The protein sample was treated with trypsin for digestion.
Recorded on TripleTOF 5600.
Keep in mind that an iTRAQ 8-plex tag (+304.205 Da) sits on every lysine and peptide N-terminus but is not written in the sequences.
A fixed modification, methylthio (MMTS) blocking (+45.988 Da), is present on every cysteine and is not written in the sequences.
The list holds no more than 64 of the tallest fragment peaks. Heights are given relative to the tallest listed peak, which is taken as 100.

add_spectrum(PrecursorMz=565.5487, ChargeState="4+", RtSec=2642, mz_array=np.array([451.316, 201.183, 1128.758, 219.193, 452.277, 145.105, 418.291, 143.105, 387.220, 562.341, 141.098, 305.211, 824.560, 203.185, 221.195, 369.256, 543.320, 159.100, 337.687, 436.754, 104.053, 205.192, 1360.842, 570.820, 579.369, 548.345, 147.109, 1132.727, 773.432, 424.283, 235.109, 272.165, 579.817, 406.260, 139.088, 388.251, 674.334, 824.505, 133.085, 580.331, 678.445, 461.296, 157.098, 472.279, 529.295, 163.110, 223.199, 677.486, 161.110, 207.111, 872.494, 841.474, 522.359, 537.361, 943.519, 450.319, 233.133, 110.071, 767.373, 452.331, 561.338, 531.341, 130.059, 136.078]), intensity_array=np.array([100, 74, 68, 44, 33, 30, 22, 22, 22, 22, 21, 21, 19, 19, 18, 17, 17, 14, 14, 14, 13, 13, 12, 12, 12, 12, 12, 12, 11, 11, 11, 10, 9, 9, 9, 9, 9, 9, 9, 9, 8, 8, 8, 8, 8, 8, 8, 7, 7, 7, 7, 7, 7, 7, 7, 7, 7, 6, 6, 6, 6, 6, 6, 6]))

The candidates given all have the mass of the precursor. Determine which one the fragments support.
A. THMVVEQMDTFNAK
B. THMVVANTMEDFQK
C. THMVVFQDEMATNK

Candidate B. A count of matched b and y ions gives 10 for A, 16 for B and 9 for C.

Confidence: near certain
Peak annotations: 104.053 immonium M, 110.071 immonium H, 272.165 b2++, 305.211 whole tag, 337.687 b3++, 387.220 b4++, 406.260 b1, 436.754 b5++, 451.316 y1, 472.279 b6++, 529.295 b7++, 543.320 b2, 562.341 y2-NH3, 570.820 b8-H2O++, 579.369 y2, 579.817 b8++, 767.373 b11++, 773.432 b4, 841.474 y4, 872.494 b5, 943.519 b6